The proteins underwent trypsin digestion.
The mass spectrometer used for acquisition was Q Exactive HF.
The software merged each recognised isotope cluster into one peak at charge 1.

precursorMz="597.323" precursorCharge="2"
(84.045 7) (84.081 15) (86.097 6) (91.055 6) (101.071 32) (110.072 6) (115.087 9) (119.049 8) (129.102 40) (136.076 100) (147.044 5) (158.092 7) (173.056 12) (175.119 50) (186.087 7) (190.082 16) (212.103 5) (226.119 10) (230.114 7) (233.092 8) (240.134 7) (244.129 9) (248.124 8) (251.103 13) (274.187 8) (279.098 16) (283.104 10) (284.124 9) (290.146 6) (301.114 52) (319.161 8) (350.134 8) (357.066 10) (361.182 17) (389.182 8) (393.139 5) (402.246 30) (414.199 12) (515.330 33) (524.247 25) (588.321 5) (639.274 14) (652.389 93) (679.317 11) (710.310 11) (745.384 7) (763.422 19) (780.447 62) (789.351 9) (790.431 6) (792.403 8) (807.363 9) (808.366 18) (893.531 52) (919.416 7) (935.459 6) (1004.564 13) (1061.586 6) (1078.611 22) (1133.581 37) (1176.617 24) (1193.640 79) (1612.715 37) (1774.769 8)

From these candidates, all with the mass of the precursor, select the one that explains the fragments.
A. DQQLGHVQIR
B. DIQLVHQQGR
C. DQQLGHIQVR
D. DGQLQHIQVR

D (DGQLQHIQVR).

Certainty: very strong
Labelled peaks:
imm(Q-NH3)	84.05
imm(L/I)	86.10
imm(Q)	101.07
imm(H)	110.07
y1-NH3	158.09
b2	173.06
y1	175.12
internal-GQ	186.09
y2	274.19
b3-H2O	283.10
b3	301.11
y3	402.25
b4	414.20
y4	515.33
b5-H2O	524.25
prec-H2O(2+)	588.32
y5	652.39
b6	679.32
y6-NH3	763.42
y6	780.45
b7	792.40
y7	893.53
y8-NH3	1004.56
y9-NH3	1061.59
y9	1078.61
prec	1193.64